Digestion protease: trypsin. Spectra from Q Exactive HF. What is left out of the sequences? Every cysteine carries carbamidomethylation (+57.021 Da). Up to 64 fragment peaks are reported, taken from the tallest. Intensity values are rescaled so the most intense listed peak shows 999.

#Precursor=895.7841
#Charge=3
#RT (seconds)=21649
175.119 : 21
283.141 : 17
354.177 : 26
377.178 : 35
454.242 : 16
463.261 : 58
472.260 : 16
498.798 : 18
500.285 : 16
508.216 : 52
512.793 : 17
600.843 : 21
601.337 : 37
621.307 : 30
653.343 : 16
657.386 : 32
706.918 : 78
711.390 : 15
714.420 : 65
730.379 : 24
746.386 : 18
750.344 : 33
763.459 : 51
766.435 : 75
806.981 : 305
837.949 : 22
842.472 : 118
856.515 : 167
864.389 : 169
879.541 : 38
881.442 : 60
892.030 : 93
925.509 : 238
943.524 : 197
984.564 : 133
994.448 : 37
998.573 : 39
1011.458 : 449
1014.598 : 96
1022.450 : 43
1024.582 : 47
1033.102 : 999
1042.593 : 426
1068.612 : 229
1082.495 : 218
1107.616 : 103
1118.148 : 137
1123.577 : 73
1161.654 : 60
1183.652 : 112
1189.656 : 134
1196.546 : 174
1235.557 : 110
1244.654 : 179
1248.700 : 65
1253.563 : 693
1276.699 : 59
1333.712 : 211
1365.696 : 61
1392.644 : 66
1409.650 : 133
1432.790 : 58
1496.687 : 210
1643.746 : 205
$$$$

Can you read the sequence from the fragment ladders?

The precursor m/z of 895.7841 at charge 3+ translates to a neutral mass of 2684.330 Da.

The y ladder begins at 19.018 (water plus a proton) and is read from the C-terminus:
y1 175.119: +156.101 = R
y3 377.178: +202.059 = possibly A + M, or D + S (order not shown)
y4 508.216: +131.038 = M
y5 621.307: +113.091 = L/I
y6 750.344: +129.037 = E
y7 864.389: +114.045 = N
y8 1011.458: +147.069 = F
y9 1082.495: +71.037 = A
y10 1196.546: +114.051 = N
y11 1253.563: +57.017 = G
y? 1409.650: +156.087 = possibly R, or G + V (order not shown)
y? 1496.687: +87.037 = S
y? 1643.746: +147.059 = F
Remainder from the last y ion to MH+: 1041.59 = an unresolved gap

The b series goes from the N-terminus, and its starting value is a proton (1.007):
b? 500.285: +499.278 = an unresolved gap
b? 601.337: +101.052 = T
b? 714.420: +113.083 = L/I
b? 842.472: +128.052 = Q
b? 943.524: +101.052 = T
b? 1042.593: +99.069 = V
b? 1189.656: +147.063 = F
b? 1276.699: +87.043 = S
b? 1333.712: +57.013 = G
b? 1432.790: +99.078 = V

From these steps alone: (499.278 Da)TLQTVFSGVGNAFNELM(202.059 Da)R. L = Leu or Ile.

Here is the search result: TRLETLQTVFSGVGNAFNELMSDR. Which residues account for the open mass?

499.278 Da is TRLE, whose residues add up to 499.275.
202.059 Da is SD, whose residues add up to 202.059.
Peptide mass: 2684.323 Da (calculated).

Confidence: almost certain
Marked peaks: {"175.12": "y1", "377.18": "y3", "508.22": "y4", "621.31": "y5", "750.34": "y6", "864.39": "y7", "1011.46": "y8", "1082.50": "y9", "1196.55": "y10", "1253.56": "y11", "1409.65": "y13", "1496.69": "y14", "1643.75": "y15", "500.29": "b4", "601.34": "b5", "714.42": "b6", "842.47": "b7", "943.52": "b8", "472.26": "b8(2+)", "1042.59": "b9", "1189.66": "b10", "1276.70": "b11", "1333.71": "b12", "1432.79": "b13", "837.95": "b16(2+)", "994.45": "y8-NH3", "1235.56": "y11-H2O", "1392.64": "y13-NH3", "925.51": "b8-H2O", "463.26": "b8-H2O(2+)", "1024.58": "b9-H2O", "512.79": "b9-H2O(2+)", "1014.60": "a9", "1248.70": "a11"}